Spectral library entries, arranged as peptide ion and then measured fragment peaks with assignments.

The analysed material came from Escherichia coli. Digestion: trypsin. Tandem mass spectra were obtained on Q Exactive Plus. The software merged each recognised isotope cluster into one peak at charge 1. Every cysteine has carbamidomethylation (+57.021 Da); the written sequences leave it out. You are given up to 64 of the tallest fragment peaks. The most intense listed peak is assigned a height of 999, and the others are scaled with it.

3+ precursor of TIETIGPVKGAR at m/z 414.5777
101.071  62
120.081  102
129.102  571
136.076  29
142.122  36
158.526  36
159.113  152
169.134  21
169.479  17
175.119  44 = y1+
187.108  32
187.144  999 = a2+
197.127  19 = b2-H2O+
199.181  363
203.102  28 = int. ET-CO
213.088  41 = int. ET-H2O
215.139  127 = b2+
226.595  18
227.174  43
231.098  53 = int. ET
242.185  23
274.187  42
279.784  23
303.179  37 = y3+
313.685  21
314.201  103 = y6++
319.172  121
326.172  41 = b3-H2O+
344.976  381
363.594  22
375.565  18
385.161  20
385.212  20
403.233  21
405.119  22
408.279  27
431.272  49 = y4+
449.775  46 = y9++
450.278  58
496.289  28
516.315  24
565.318  100
604.306  26
627.395  121 = y6+
634.084  46
637.658  21
642.322  21
644.369  126
676.299  115
684.415  587 = y7+
729.354  102
775.368  346
779.238  20
797.499  165 = y8+
903.463  183
1009.578  419 = y10-H2O+
1016.547  342
1027.589  552 = y10+
1066.163  23
Estimated probability: 0.99